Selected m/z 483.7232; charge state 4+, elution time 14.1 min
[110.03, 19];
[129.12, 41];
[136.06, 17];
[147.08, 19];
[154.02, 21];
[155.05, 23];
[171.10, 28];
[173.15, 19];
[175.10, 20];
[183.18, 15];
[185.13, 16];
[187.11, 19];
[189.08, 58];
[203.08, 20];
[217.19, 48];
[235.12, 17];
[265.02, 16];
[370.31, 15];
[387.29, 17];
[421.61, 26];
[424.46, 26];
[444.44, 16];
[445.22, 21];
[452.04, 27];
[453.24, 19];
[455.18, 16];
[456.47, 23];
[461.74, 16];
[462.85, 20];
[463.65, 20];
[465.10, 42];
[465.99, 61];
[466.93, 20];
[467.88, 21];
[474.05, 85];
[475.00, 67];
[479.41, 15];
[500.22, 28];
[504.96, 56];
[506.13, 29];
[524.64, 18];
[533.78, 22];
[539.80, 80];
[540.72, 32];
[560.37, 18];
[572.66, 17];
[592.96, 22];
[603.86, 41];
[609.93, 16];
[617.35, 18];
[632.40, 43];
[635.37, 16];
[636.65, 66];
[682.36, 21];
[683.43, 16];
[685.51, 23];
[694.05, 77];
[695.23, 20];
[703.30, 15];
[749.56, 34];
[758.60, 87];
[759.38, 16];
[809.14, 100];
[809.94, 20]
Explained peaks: 110.03 -> Imm-H, 175.10 -> y1, 189.08 -> a2, 217.19 -> b2, 474.05 -> y8^2, 479.41 -> p-H2O^4, 539.80 -> y14^3, 560.37 -> y5, 592.96 -> y10^2, 636.65 -> y11^2, 694.05 -> y12^2, 758.60 -> y13^2, 809.14 -> y14^2
Suggested sequence: SEVTEDSHTDRDSQGLR
Confidence: 0.99
Calculated mass: 1930.8617 Da; Error: +1.0 ppm; Bonds covered: 9 of 16; Order not shown by the fragments: S1-E2, H8-T9, D10-D12, S13-L16

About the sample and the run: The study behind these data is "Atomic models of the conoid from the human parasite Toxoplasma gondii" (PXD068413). Source species: Toxoplasma gondii. Digestion: trypsin. Instrument for these spectra: Orbitrap Eclipse. Low-resolution MS/MS; allow 0.5 m/z on fragment masses.